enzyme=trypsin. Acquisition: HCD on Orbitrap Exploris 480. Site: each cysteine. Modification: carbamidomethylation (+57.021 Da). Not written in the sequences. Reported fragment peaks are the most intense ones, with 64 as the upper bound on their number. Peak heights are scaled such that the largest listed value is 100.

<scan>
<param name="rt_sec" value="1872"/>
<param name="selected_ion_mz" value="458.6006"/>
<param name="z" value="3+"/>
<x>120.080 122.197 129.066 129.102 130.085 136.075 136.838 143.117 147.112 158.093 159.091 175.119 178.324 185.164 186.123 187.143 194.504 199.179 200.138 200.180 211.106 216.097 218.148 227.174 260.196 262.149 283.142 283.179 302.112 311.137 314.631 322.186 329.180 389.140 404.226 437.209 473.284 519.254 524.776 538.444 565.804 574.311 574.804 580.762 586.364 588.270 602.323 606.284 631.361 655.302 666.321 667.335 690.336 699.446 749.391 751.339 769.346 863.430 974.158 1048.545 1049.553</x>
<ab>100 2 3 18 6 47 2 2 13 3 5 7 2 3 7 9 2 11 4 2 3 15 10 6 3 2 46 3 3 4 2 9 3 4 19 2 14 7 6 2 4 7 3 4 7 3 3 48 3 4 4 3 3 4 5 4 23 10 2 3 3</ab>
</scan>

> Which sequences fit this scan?
ILVGKNFEQVAR 0.99

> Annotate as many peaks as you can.
* 175.119 = y1
* 473.284 = y4
* 602.323 = y5
* 749.391 = y6
* 863.430 = y7
* 1048.545 = y9
* 524.776 = y9(2+)
* 574.311 = y10(2+)
* 227.174 = b2
* 158.093 = y1-NH3
* 565.804 = y10-NH3(2+)
* 199.179 = a2
* 519.254 = KNFE internal
* 120.080 = imm(F)
* 200.180 = a2 iso1
* 1049.553 = y9 iso1

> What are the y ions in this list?
y1, y4, y5, y6, y7, y9 and y10.

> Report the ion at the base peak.
What appears at m/z 120.080 is imm(F), namely the immonium ion of phenylalanine.